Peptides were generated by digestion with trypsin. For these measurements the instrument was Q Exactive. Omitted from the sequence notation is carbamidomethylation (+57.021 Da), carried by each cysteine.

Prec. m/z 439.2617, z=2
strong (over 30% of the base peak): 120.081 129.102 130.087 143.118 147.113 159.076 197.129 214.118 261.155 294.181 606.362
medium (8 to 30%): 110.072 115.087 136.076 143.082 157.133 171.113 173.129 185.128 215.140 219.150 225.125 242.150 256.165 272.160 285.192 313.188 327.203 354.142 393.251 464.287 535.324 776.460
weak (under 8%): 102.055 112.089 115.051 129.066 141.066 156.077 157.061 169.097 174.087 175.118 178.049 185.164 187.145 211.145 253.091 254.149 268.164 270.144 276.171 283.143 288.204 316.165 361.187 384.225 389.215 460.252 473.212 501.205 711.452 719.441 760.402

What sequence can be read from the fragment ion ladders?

Since the precursor at m/z 439.2617 has charge 2+, its neutral mass is 876.509 Da.

y ladder (C-terminus first), start = water + proton (19.018):
y1 147.113: +128.095 = K
y2 294.181: +147.068 = F
y3 393.251: +99.070 = V
y4 464.287: +71.036 = A
y5 535.324: +71.037 = A
y6 606.362: +71.038 = A
y7 719.441: +113.079 = L/I
y8 776.460: +57.019 = G
Last y ion to MH+: 101.06 = T

Starting from a proton (1.007), the b series reads from the N-terminus:
b2 159.076: +158.069 = possibly A + S, or G + T (order not shown)
b3 272.160: +113.084 = L/I

The match is TGLAAAVFK (calculated mass 876.507 Da). The masses do not tell L from I, so that choice is not read from the ladders.

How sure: firm
Ions assigned: y1 +K (147.113); y2 +F (294.181); y3 +V (393.251); y4 +A (464.287); y5 +A (535.324); y5(2+) (268.164); y6 +A (606.362); y7 +L (719.441); y8 +G (776.460); b2 +TG (159.076); b3 +L (272.160); y1-H2O (129.102); y1-NH3 (130.087); y2-H2O (276.171); b2-H2O (141.066); b3-H2O (254.149); AA-CO internal (115.087); AA internal (143.082); GL-CO internal (143.118); LA-CO internal (157.133); GL internal (171.113); LA internal (185.128); AAA internal (214.118); GLA internal (242.150); LAA internal (256.165); GLAA internal (313.188); LAAA internal (327.203); AAVF internal (389.215); imm. F (120.081)